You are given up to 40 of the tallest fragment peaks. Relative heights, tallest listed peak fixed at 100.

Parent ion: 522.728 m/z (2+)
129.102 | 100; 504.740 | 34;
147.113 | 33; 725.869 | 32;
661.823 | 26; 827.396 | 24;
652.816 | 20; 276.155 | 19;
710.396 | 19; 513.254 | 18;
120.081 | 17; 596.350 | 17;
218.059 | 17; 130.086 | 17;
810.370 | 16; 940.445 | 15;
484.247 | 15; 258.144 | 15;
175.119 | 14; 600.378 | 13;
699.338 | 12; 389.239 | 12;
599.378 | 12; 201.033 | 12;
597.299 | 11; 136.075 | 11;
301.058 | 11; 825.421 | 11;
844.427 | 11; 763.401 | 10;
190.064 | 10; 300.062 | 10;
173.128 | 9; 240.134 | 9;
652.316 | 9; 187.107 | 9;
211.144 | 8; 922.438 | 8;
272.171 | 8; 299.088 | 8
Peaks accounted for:
ion	m/z
y1 +K	147.113
y2 +E	276.155
y3 +L	389.239
y5 +M(ox)Y	699.338
y6 +Q	827.396
b2 +GC(cam)	218.059
y1-H2O	129.102
y1-NH3	130.086
y2-H2O	258.144
y6-CH4SO	763.401
y6-NH3	810.370
a2	190.064
immonium Y	136.075
Rank 1: GC(cam)QM(ox)YLEK (secure, 99%)
PTMs: carbamidomethylation on C2 and oxidation on M4; Formula: C43H69N11O15S2; Calculated monoisotopic mass: 1043.4416 Da; Intensity explained: 43%; Bonds covered: 5 of 7; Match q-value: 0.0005

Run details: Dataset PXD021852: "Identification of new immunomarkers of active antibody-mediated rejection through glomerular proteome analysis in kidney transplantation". Origin (species): Homo sapiens. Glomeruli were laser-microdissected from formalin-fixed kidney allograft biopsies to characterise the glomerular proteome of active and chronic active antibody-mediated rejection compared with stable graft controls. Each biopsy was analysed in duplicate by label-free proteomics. The sample: material: laser-microdissected glomeruli from FFPE kidney allograft biopsy. Protein cleavage by trypsin. MS instrument: Orbitrap Fusion Lumos.